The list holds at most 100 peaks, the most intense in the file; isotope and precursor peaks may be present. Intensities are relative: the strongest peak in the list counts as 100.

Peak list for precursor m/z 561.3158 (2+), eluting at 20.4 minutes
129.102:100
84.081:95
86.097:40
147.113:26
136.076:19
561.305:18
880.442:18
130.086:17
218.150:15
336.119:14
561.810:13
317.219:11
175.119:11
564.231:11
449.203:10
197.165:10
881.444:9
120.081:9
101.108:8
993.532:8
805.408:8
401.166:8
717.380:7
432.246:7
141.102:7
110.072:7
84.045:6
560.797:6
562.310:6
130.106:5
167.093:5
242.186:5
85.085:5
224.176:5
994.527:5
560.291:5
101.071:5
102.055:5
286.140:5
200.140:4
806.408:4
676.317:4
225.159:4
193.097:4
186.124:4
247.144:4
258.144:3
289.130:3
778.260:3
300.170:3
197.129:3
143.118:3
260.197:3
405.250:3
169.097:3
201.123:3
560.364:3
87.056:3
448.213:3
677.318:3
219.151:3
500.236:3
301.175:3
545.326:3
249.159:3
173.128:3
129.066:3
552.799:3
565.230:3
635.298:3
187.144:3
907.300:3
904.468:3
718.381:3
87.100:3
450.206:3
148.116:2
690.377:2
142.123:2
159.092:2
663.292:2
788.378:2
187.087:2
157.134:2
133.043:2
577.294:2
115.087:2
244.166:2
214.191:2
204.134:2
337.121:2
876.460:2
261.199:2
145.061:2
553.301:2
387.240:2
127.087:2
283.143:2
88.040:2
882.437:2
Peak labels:
| m/z | ion |
|---|---|
| 147.113 | y1 +K |
| 218.150 | y2 +A |
| 317.219 | y3 +V |
| 432.246 | y4 +D |
| 545.326 | y5 +I |
| 717.380 | y6 +D[Carbamidomethyl] |
| 880.442 | y7 +Y |
| 993.532 | y8 +L |
| 242.186 | b2 +KL |
| 405.250 | b3 +Y |
| 577.294 | b4 +D[Carbamidomethyl] |
| 690.377 | b5 +I |
| 805.408 | b6 +D |
| 904.468 | b7 +V |
| 129.102 | y1-H2O |
| 130.086 | y1-NH3 |
| 200.140 | y2-H2O |
| 201.123 | y2-NH3 |
| 224.176 | b2-H2O |
| 225.159 | b2-NH3 |
| 387.240 | b3-H2O |
| 788.378 | b6-NH3 |
| 101.108 | a1 |
| 214.191 | a2 |
| 552.799 | parent-NH3++ |
| 286.140 | DVA internal |
| 401.166 | D[Carbamidomethyl]ID internal |
| 449.203 | LYD[Carbamidomethyl] internal |
| 500.236 | D[Carbamidomethyl]IDV internal |
| 564.231 | YD[Carbamidomethyl]ID internal |
| 84.081 | imm. K-NH3 |
| 86.097 | imm. L/I |
| 88.040 | imm. D |
| 136.076 | imm. Y |
| 85.085 | imm. K-NH3 iso1 |
| 87.100 | imm. L/I iso1 |
| 130.106 | y1-H2O iso1 |
| 148.116 | y1 iso1 |
| 219.151 | y2 iso1 |
| 450.206 | LYD[Carbamidomethyl] internal iso1 |
| 553.301 | parent-NH3++ iso1 |
| 565.230 | YD[Carbamidomethyl]ID internal iso1 |
| 718.381 | y6 iso1 |
| 806.408 | b6 iso1 |
| 881.444 | y7 iso1 |
| 994.527 | y8 iso1 |
Best candidate: KLYD[Carbamidomethyl]IDVAK
Confidence in the match: 90%
Next best: nothing close
Mods: carbamidomethylation on D4 | Molecular formula: C51H84N12O16 | Precursor error: +3.8 ppm | Explained intensity: 69% | Backbone bonds with an ion: 8 of 8 | From protein: Large ribosomal subunit protein uL23 (RPL23A, P62750) | Position in protein: 115-123 | Measured neutral mass: 1120.617 Da | Residues whose order the peaks leave open: none

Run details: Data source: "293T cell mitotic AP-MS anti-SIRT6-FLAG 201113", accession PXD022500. The sample comes from Homo sapiens. Recorded for this sample: strain: HEK293T; material: cells; treatment: paclitaxel (mitotic arrest); time: mitosis; medium: DMEM with 10% fetal bovine serum; extract: anti-FLAG immunoprecipitation, in-gel digest. Digestion of the proteins employed trypsin. The peptide ions were fragmented by HCD; the mass spectrometer was Q Exactive HF.